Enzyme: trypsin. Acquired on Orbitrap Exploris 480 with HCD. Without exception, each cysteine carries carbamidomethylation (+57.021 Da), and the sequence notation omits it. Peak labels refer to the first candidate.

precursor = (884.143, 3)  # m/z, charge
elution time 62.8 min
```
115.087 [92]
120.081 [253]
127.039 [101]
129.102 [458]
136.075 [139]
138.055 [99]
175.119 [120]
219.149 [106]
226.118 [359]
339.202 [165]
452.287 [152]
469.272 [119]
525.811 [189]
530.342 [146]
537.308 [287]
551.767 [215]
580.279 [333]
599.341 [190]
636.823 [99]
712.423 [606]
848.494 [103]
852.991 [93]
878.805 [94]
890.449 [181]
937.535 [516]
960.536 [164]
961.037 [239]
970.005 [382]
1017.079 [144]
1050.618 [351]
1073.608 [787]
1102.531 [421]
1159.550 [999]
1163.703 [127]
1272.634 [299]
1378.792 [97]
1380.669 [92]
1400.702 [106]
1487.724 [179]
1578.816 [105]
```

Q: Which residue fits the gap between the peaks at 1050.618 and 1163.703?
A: The residue mass of leucine or isoleucine (L/I) is 113.084, which matches the gap of 113.085.

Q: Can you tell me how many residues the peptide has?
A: The peptide has 23 residues.

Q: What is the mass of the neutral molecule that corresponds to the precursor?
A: Computed: 2649.407 Da. Method: (m/z − 1.00728) × 3.

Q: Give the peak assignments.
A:
y(4)+	530.34
y(7)+ +NMD	890.45
y(9)+ +PD	1102.53
y(9)++	551.77
y(10)+ +G	1159.55
y(10)++	580.28
y(11)+ +L	1272.63
y(11)++	636.82
y(12)+ +Q	1400.70
y(13)+ +S	1487.72
y(17)++	970.01
b(5)+	599.34
b(6)+ +L	712.42
b(8)+ +PQ	937.54
b(8)++	469.27
b(9)+ +I	1050.62
b(9)++	525.81
b(10)+ +L	1163.70
b(12)+ +SQ	1378.79
y(1)-H2O+	129.10
int PQ	226.12
int LPQ	339.20
int ILPQ	452.29

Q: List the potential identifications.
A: KLEDILPQILSQLGPDNMDNLRK, 0.99